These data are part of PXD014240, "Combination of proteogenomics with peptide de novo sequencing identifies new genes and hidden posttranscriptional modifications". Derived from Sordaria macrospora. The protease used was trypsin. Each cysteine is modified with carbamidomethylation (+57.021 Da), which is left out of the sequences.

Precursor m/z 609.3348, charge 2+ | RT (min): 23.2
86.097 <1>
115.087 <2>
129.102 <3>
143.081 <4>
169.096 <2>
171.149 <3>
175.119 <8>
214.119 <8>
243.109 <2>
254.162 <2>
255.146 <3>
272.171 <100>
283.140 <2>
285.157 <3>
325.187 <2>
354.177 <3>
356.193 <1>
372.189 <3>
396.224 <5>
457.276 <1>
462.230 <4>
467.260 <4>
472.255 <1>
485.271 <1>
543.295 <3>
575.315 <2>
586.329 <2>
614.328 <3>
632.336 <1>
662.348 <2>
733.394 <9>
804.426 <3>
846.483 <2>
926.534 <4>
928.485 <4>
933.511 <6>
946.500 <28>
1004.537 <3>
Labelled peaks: 175.119 -> y1 +R | 272.171 -> y2 +P | 586.329 -> y5 +AKD | 733.394 -> y6 +F | 846.483 -> y7 +I | 933.511 -> y8 +S | 467.260 -> y8 2+ | 1004.537 -> y9 +A | 143.081 -> b2 +AA | 214.119 -> b3 +A | 285.157 -> b4 +A | 372.189 -> b5 +S | 485.271 -> b6 +I | 632.336 -> b7 +F | 946.500 -> b10 +AKD | 254.162 -> y2-H2O | 255.146 -> y2-NH3 | 354.177 -> b5-H2O | 614.328 -> b7-H2O | 928.485 -> b10-H2O | 115.087 -> a2 | 457.276 -> a6 | 86.097 -> immonium L/I
Best hit: AAAASIFAKDPR
P(correct): 0.99
Formula: C54H88N16O16
Monoisotopic mass: 1216.6564 Da
Bond coverage: 8 of 11
Protein: Nucleosome assembly protein (SMACR_04506, A0A8S9A309)
Taxon: Sordaria macrospora
Neutral mass: 1216.655 Da